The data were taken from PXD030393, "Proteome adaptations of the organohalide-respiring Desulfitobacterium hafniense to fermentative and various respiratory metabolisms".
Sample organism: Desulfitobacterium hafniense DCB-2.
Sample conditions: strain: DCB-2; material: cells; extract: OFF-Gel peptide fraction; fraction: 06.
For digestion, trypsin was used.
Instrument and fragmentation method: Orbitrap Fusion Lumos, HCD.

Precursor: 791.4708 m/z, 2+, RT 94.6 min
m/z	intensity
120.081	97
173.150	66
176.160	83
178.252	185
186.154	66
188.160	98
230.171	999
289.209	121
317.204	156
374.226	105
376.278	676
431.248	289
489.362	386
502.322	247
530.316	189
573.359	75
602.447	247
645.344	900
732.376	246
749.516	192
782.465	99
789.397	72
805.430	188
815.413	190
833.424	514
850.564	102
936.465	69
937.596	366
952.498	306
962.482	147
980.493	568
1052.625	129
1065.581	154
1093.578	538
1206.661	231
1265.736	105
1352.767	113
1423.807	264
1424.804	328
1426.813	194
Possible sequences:
#1 [TMT6plex]-SGGVDSTFLLK[TMT6plex] [very high, 99%]
Formula: C66[13C]8H122N14[15N]2O21 | Theoretical neutral mass: 1580.9180 Da | Error: +5.7 ppm | Intensity explained: 84% | Bonds covered: 10 of 10 | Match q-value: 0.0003 | Taxon: Desulfitobacterium hafniense | Specificity: one end was not made by the enzyme | Order taken from the database: none
Interpreted peaks:
| m/z | ion |
|---|---|
| 120.081 | imm F |
| 230.171 | tag ion |
| 289.209 | a1 |
| 317.204 | b1 |
| 374.226 | b2 |
| 376.278 | y1 |
| 431.248 | b3 |
| 489.362 | y2 |
| 502.322 | a4 |
| 530.316 | b4 |
| 602.447 | y3 |
| 645.344 | b5 |
| 732.376 | b6 |
| 749.516 | y4 |
| 782.465 | precursor-H2O++ |
| 805.430 | a7 |
| 815.413 | b7-H2O |
| 833.424 | b7 |
| 850.564 | y5 |
| 937.596 | y6 |
| 952.498 | a8 |
| 962.482 | b8-H2O |
| 980.493 | b8 |
| 1052.625 | y7 |
| 1065.581 | a9 |
| 1093.578 | b9 |
| 1206.661 | b10 |
| 1265.736 | y10 |